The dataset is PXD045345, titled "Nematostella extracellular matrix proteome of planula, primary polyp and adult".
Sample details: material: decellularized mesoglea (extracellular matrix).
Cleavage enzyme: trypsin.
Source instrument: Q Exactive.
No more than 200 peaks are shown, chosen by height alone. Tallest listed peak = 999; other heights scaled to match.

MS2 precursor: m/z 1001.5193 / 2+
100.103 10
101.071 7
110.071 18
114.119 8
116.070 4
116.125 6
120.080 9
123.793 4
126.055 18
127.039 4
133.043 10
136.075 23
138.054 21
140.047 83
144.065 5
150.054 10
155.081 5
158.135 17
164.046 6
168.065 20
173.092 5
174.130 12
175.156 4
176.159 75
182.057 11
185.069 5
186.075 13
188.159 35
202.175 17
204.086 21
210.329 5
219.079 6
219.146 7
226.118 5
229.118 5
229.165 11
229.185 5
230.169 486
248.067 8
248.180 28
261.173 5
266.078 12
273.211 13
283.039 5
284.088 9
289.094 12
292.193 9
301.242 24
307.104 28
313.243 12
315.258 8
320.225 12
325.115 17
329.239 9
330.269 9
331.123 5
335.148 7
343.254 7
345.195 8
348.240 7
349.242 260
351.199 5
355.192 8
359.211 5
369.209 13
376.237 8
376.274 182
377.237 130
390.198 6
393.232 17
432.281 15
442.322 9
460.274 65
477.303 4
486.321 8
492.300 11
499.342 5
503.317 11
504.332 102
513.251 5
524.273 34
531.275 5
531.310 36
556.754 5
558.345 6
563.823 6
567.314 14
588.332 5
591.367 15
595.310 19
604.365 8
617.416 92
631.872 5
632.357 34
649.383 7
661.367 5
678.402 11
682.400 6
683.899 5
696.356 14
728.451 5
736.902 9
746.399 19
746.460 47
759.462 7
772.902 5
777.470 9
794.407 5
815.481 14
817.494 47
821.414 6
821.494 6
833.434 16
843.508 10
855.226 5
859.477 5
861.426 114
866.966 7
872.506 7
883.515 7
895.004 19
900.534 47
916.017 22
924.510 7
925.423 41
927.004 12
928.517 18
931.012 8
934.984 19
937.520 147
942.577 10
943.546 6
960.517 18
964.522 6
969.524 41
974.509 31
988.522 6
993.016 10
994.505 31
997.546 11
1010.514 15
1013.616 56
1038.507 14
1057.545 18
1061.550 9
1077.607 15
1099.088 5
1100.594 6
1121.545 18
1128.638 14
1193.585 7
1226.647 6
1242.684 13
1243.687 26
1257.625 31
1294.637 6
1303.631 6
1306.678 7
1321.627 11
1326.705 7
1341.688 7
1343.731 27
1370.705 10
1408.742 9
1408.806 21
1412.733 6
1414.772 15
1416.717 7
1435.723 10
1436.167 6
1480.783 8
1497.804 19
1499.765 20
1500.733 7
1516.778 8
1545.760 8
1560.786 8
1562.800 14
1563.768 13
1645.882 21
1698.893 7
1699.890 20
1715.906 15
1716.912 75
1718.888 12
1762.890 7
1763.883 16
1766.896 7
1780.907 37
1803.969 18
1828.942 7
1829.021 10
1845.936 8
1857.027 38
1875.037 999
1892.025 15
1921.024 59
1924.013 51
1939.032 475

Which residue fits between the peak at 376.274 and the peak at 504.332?
The residue mass of glutamine (Q) is 128.059, which matches the gap of 128.058.

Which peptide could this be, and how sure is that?
[+229.1629]-FM[+15.9949]ATNDLM[+15.9949]AELQK[+229.1629]
Match confidence: very strong

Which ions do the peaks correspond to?
- intact tag, 230.169
- a1, 349.242
- y1, 376.274
- b1, 377.237
- b6-CH4SO, 861.426
- y2, 504.332
- y3, 617.416
- b2-CH4SO, 460.274
- y7-CH4SO, 1013.616
- y5, 817.494
- y4, 746.460
- y6-CH4SO, 900.534
- b6, 925.423
- prec-CH4SO++, 969.524
- b3-CH4SO, 531.310
- b2, 524.273
- b4-CH4SO, 632.357
- b7-CH4SO, 974.509
- y10-CH4SO, 1343.731
- b5-CH4SO, 746.399
- b3, 595.310
- b8-CH4SO, 1121.545
- a7, 1010.514
- y11-CH4SO, 1414.772
- y7, 1077.607
- a3, 567.314
- y8-CH4SO, 1128.638
- b7, 1038.507
- b4, 696.356
- y9-CH4SO, 1242.684
- b10-CH4SO, 1321.627
- imm. F, 120.080
- y2-H2O, 486.321
- imm. Q, 101.071
- y9, 1306.678
- y6, 964.522
- y4-H2O, 728.451

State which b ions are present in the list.
b1, b2, b3, b4, b6 and b7.